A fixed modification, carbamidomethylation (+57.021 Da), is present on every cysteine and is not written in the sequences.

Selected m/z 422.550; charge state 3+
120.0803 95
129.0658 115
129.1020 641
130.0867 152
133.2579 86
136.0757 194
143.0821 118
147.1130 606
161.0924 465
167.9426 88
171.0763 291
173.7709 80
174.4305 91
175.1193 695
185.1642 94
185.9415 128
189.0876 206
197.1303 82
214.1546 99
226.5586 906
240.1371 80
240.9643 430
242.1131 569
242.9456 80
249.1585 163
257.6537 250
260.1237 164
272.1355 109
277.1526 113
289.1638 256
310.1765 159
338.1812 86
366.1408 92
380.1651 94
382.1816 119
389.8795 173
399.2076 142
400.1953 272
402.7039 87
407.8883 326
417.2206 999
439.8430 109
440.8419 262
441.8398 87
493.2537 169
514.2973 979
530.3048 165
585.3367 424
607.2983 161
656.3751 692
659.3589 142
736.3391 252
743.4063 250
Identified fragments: 175.1193 = y1, 289.1638 = y2, 417.2206 = y3, 530.3048 = y4, 380.1651 = b4, 493.2537 = b5, 607.2983 = b6, 736.3391 = b7, 272.1355 = y2-NH3, 399.2076 = y3-H2O, 400.1953 = y3-NH3
Plausible peptides:
#1 GGQHLNELQNR | 0.99
Elemental formula: C51H84N20O18
Intensity explained: 24%
Bond coverage: 7 of 10
Measured neutral mass: 1264.628 Da
Probably co-isolated: TSAAPIER, 2+, precursor 422.73. Ions: 189.0876 = b2, 260.1237 = b3, 514.2973 = y4, 585.3367 = y5, 656.3751 = y6, 743.4063 = y7

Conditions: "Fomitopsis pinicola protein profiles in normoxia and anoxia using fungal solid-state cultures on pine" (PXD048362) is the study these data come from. Sample from Fomitopsis pinicola. Proteins were proteolysed with trypsin. Instrument = Orbitrap Exploris 480.